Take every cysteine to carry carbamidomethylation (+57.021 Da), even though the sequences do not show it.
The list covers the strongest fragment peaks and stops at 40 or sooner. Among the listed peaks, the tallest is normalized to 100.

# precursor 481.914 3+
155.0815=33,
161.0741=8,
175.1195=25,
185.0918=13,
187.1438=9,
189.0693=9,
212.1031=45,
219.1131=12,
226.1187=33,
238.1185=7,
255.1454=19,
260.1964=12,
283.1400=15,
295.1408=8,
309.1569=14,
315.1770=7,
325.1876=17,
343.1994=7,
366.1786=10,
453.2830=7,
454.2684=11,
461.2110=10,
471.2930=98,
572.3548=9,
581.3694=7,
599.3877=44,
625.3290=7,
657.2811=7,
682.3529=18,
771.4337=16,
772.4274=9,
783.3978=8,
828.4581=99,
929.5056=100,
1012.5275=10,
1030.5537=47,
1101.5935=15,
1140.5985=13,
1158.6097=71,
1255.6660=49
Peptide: MGPGATTGGDKPNLK [0.99]
Chemical formula: C60H102N18O21S | Intensity explained: 78% | Backbone bonds with an ion: 10 of 14 | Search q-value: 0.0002 | Observed mass: 1442.720 Da | Residues the ladder does not order: M1-G2, G9-D10, P12-N13, L14-K15
Annotation: y2 (260.1964); y4 (471.2930); y5 (599.3877); y7 (771.4337); y8 (828.4581); y9 (929.5056); y10 (1030.5537); y11 (1101.5935); y12 (1158.6097); y13 (1255.6660); b2 (189.0693); y4-H2O (453.2830); y4-NH3 (454.2684); y12-H2O (1140.5985); a2 (161.0741); internal GP (155.0815); internal PN (212.1031); internal PGA (226.1187); internal GPGA (283.1400); internal PNL (325.1876)

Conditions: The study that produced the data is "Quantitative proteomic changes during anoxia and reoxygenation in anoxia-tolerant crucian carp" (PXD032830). The proteins were cleaved with trypsin. What were the spectra measured on? Q Exactive.